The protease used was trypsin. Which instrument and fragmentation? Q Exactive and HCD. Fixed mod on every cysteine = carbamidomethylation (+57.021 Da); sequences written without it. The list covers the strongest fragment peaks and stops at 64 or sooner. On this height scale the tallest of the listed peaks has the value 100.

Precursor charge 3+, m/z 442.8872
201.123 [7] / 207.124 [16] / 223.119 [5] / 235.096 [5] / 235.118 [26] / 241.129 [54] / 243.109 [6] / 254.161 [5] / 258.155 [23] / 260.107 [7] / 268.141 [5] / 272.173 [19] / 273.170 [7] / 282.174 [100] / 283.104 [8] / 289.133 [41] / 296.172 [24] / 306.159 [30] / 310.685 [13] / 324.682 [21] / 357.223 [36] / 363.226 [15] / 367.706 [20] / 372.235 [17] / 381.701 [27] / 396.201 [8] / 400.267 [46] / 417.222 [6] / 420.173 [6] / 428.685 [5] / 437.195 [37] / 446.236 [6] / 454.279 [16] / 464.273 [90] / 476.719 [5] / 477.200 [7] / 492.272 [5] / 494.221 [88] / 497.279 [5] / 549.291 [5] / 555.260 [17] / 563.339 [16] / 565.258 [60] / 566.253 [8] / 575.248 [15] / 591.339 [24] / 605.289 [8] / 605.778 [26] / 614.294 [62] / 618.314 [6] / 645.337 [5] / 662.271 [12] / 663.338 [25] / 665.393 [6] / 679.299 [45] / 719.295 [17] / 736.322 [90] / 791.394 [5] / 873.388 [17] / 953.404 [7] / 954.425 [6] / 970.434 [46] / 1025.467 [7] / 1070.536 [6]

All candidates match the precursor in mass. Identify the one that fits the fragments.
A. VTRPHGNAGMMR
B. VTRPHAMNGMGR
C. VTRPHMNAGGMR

Candidate A, VTRPHGNAGMMR. How many b and y ions does each candidate match? 17 for A, 10 for B and 12 for C.

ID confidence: almost certain, 99%
Peak assignments: 201.123: b2 | 207.124: int. PH-CO | 235.118: int. PH | 243.109: int. GNA | 254.161: int. RP | 258.155: int. TR | 260.107: int. AGM | 289.133: y2-NH3 | 296.172: b5^2 | 306.159: y2 | 324.682: b6^2 | 357.223: b3 | 381.701: b7^2 | 417.222: b8^2 | 420.173: y3-NH3 | 428.685: y8-NH3^2 | 437.195: y3 | 454.279: b4 | 494.221: y4 | 555.260: y10-NH3^2 | 563.339: a5 | 565.258: y5 | 591.339: b5 | 605.289: y11-H2O^2 | 605.778: y11-NH3^2 | 614.294: y11^2 | 662.271: y6-NH3 | 679.299: y6 | 719.295: y7-NH3 | 736.322: y7 | 873.388: y8 | 953.404: y9-NH3 | 970.434: y9